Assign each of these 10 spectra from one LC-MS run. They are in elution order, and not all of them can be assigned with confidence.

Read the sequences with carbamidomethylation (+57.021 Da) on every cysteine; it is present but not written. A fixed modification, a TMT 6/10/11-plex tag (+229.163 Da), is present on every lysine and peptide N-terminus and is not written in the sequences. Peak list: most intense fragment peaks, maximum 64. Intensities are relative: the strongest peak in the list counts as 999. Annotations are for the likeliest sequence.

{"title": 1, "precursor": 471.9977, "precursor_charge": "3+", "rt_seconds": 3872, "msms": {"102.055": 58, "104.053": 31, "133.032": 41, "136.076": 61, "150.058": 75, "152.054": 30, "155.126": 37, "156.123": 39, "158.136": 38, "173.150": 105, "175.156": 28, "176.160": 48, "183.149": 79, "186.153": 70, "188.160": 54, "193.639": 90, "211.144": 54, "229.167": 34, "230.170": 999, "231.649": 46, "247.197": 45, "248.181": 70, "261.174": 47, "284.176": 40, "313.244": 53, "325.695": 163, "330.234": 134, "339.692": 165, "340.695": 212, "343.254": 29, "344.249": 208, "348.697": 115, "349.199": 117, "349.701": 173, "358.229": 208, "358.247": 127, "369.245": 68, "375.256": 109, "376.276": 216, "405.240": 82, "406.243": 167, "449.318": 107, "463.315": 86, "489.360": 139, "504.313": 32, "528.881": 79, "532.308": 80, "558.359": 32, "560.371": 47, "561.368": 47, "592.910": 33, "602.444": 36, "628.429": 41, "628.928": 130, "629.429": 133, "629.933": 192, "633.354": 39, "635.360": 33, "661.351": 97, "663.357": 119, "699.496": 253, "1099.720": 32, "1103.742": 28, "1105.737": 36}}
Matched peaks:
230.17 tag ion
699.50 y4
376.28 y1
489.36 y2
358.25 b3++
463.32 b5++
602.44 y3
Top hit: KGAPILK
How sure: tentative

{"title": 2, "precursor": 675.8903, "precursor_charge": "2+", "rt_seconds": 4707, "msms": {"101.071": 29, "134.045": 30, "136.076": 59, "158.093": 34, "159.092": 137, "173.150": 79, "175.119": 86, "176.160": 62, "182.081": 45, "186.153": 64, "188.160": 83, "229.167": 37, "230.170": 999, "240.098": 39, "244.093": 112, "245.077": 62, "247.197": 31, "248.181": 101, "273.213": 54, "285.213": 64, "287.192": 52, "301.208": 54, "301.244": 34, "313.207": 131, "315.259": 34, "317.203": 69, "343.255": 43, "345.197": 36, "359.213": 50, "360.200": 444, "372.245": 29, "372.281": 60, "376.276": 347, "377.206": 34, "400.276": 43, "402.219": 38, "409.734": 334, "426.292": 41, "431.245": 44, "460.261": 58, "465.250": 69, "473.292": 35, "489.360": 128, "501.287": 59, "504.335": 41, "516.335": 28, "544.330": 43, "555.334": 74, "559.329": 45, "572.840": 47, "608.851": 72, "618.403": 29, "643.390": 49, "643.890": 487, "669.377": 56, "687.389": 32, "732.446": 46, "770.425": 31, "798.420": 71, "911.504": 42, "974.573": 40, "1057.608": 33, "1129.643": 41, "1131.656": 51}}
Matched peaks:
230.17 tag ion
643.89 p-CH4SO++
376.28 y1
489.36 y2
555.33 b3-CH4SO
798.42 b5-CH4SO
669.38 b4-CH4SO
732.45 y4
431.25 y5++
911.50 b6-CH4SO
426.29 b2-CH4SO
974.57 y6
377.21 b1
618.40 y3
Top hit: M[Oxidation]LENEIK
How sure: good
Intensity explained: 42%
Bonds covered: 6 of 6

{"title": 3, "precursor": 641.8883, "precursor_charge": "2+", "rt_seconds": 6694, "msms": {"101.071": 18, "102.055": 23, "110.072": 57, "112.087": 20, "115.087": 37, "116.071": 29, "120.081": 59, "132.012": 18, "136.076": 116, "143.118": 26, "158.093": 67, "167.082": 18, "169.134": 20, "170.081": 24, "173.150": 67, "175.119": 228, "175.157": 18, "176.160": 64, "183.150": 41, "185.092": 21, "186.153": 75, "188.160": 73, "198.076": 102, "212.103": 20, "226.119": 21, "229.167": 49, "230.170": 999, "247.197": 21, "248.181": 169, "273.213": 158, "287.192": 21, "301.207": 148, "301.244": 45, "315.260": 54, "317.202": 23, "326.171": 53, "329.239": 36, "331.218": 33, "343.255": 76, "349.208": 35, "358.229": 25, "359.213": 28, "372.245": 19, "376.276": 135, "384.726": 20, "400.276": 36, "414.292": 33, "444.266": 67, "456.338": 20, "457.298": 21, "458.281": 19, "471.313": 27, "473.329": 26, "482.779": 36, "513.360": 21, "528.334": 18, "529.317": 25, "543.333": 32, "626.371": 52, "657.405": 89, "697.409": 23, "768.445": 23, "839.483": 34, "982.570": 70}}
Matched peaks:
230.17 tag ion
175.12 y1
273.21 a1
301.21 b1
657.41 y7
982.57 y10
158.09 y1-NH3
326.17 int(PLD)
626.37 b4
482.78 y10-H2O++
839.48 b7
697.41 b5
768.45 b6
112.09 R-NH3 immonium
Top hit: APLDAAAVAVR
How sure: fair

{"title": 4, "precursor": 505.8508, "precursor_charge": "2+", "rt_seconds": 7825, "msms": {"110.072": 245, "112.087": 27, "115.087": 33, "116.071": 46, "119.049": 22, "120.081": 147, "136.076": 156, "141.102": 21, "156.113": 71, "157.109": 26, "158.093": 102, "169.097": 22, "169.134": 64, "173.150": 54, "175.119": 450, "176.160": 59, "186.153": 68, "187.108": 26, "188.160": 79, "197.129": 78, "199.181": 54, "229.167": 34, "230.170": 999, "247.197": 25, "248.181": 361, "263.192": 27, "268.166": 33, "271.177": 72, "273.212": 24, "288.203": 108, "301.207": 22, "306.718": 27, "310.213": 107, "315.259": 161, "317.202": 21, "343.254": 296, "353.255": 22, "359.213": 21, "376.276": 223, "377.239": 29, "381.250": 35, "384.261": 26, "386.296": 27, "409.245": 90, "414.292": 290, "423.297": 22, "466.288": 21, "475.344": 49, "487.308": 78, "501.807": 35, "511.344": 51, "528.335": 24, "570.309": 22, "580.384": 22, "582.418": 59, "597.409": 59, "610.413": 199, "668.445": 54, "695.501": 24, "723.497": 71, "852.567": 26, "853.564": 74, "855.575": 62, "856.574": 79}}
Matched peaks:
230.17 tag ion
175.12 y1
343.25 b1
414.29 b2
610.41 b4
315.26 a1
288.20 y2
310.21 int(PVL)
158.09 y1-NH3
271.18 y2-NH3
723.50 b5
597.41 y5
582.42 a4
668.45 y6
511.34 b3
381.25 int(APVL)
268.17 int(APV)
386.30 a2
112.09 R-NH3 immonium
157.11 y1-H2O
384.26 y3-NH3
695.50 a5
580.38 y5-NH3
423.30 int(PVLI)
Top hit: LAPVLIR
How sure: fair

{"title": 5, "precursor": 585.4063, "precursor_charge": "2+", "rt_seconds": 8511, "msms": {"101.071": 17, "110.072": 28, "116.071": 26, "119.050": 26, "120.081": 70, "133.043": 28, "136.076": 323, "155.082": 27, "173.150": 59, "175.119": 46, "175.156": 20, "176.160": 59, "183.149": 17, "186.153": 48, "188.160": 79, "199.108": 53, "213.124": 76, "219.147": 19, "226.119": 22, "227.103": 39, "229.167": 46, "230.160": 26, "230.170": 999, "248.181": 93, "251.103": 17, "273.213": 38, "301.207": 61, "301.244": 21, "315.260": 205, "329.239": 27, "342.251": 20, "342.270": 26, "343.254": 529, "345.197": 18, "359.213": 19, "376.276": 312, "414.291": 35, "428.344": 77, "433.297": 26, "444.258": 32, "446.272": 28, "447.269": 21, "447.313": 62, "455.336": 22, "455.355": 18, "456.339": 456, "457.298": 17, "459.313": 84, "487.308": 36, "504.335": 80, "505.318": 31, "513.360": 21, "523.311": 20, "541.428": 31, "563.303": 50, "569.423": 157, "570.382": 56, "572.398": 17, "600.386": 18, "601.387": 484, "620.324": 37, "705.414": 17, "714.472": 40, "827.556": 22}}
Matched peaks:
230.17 tag ion
343.25 b1
601.39 y4
456.34 b2
376.28 y1
315.26 a1
569.42 b3
504.34 y3
428.34 a2
447.31 y2
714.47 y5
487.31 y3-NH3
541.43 a3
155.08 int(PG)
827.56 y6
226.12 int(PGA)
Top hit: LLLPGAK
How sure: good
Intensity explained: 64%
Bonds covered: 6 of 6
Species: Emiliania huxleyi

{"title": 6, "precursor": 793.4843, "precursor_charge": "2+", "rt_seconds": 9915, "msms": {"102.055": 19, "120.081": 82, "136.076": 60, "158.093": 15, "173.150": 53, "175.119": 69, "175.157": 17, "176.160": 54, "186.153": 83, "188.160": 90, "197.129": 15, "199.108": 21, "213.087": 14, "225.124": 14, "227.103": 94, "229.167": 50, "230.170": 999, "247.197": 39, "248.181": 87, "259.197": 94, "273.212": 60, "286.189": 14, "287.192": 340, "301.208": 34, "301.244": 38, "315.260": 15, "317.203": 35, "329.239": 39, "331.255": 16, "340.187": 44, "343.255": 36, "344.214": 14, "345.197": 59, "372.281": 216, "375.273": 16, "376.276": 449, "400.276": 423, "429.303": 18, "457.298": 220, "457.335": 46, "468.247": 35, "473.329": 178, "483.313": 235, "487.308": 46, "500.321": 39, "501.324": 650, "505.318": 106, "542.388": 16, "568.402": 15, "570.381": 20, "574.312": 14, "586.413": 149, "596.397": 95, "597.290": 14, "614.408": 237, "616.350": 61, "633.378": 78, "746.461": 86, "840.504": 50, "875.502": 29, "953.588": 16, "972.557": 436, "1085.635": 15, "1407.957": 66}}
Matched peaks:
230.17 tag ion
501.32 b3
376.28 y1
972.56 y6
400.28 b2
287.19 b1
614.41 b4
483.31 b3-H2O
372.28 a2
473.33 a3
586.41 a4
505.32 y2
596.40 b4-H2O
227.10 int(PE)
259.20 a1
746.46 y4
633.38 y3
616.35 y3-NH3
840.50 b6
487.31 y2-H2O
340.19 int(IPE)
468.25 int(PELQ)
875.50 y5
199.11 int(PE-CO)
102.06 E immonium
953.59 b7
1085.64 y7
597.29 int(PELQE)
Top hit: GLTIPELQEK
How sure: firm
Intensity explained: 77%
Bonds covered: 9 of 9
Species: Emiliania huxleyi

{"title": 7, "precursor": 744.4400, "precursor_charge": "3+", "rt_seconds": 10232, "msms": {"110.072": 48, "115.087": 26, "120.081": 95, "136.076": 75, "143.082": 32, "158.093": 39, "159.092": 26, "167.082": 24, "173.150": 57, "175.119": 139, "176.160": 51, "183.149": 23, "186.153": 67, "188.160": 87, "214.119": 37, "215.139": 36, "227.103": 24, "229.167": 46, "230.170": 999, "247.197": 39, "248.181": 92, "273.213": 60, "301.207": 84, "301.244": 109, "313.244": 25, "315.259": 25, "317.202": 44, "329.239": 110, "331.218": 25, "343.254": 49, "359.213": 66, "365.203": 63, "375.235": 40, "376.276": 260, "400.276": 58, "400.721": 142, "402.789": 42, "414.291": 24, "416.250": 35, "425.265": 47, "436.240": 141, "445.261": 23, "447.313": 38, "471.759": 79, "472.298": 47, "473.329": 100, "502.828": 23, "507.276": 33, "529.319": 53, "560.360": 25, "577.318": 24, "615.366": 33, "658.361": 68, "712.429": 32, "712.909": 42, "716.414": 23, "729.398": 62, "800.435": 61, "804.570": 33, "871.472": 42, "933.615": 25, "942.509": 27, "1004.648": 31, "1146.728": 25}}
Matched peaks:
230.17 tag ion
376.28 y1
329.24 b1
301.24 a1
658.36 b4
729.40 b5
800.44 b6
400.28 b2
529.32 b3
871.47 b7
402.79 y3++
214.12 int(AAA)
804.57 y3
1004.65 y5
942.51 b8
1146.73 y7
933.62 y4
502.83 y5++
Top hit: VAEEAAAAAAAAAEAKK at M+1
How sure: good
Intensity explained: 46%
Bonds covered: 13 of 16

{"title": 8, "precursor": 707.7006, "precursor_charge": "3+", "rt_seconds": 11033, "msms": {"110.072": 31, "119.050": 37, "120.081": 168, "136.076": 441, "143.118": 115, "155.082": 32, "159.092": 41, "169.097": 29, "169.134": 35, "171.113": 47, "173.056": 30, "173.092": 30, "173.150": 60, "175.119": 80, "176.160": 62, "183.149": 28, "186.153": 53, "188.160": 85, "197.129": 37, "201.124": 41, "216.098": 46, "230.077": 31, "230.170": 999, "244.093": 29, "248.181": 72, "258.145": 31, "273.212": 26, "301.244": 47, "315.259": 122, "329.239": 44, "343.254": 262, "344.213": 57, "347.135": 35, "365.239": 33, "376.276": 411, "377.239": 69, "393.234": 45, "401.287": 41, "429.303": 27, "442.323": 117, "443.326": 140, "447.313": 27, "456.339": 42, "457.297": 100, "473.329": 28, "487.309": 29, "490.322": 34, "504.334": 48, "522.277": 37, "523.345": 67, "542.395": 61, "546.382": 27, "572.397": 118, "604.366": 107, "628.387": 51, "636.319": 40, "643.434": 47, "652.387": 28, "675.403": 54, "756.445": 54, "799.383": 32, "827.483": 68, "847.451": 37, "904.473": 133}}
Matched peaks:
230.17 tag ion
136.08 Y immonium
175.12 y1
827.48 b7
756.45 b6
628.39 b4
Top hit: GIEVGAAADGPAEGYVM[Oxidation]LR
How sure: speculative

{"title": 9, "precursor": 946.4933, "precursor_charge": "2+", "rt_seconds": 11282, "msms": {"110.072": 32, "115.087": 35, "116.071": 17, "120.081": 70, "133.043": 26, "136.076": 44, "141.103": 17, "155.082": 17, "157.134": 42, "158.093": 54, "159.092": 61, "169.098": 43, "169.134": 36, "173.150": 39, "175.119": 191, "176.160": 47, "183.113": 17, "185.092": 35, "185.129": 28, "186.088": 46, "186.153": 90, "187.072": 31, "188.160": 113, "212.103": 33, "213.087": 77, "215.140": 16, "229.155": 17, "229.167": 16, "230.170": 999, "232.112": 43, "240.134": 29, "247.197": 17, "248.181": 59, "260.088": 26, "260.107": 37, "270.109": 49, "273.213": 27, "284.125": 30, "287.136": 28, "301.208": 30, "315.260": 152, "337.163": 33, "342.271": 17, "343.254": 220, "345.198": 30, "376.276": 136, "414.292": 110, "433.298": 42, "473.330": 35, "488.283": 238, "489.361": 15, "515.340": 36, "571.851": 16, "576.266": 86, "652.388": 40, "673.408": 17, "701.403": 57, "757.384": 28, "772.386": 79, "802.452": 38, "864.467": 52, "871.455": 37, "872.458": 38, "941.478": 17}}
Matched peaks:
230.17 tag ion
488.28 y4
343.25 b1
175.12 y1
315.26 a1
414.29 b2
120.08 F immonium
159.09 W immonium
701.40 b5
158.09 y1-NH3
270.11 int(GPD)
802.45 b6
515.34 b3
284.13 int(PDA)
287.14 y2-NH3
757.38 y7
673.41 a5
Top hit: IATGETWFGPDALER
How sure: good
Intensity explained: 56%
Bonds covered: 8 of 14

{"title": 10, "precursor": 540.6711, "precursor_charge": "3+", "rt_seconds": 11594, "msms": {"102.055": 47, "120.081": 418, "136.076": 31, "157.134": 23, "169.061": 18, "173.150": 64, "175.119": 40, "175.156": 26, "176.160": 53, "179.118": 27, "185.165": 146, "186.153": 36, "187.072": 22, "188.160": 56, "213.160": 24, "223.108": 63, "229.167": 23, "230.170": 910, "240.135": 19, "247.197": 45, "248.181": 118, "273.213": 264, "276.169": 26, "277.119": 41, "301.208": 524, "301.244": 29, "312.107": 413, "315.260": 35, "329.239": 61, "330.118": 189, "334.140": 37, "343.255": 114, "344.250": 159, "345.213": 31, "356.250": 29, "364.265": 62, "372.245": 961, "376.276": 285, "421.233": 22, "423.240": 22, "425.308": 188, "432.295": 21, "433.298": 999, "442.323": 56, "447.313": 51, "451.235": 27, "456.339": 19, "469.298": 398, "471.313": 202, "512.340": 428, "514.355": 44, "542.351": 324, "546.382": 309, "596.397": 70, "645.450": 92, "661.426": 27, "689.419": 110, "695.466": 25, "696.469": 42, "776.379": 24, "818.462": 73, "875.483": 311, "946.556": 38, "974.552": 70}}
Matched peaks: none made
Top hit: unassigned

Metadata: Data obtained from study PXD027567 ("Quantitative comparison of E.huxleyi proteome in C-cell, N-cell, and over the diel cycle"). The sample derives from Emiliania huxleyi. Quantitative TMT proteomics of whole-cell Emiliania huxleyi proteome over a 24 hour light/dark cycle, and comparing calcifying C-cells with non-calcifying N-cells. The design samples time points across the diel cycle. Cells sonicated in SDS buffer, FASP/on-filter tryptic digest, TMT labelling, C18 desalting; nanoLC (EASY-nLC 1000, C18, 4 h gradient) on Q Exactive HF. Proteins were subjected to digestion with trypsin. The spectra come from Q Exactive HF, and fragmentation was by HCD.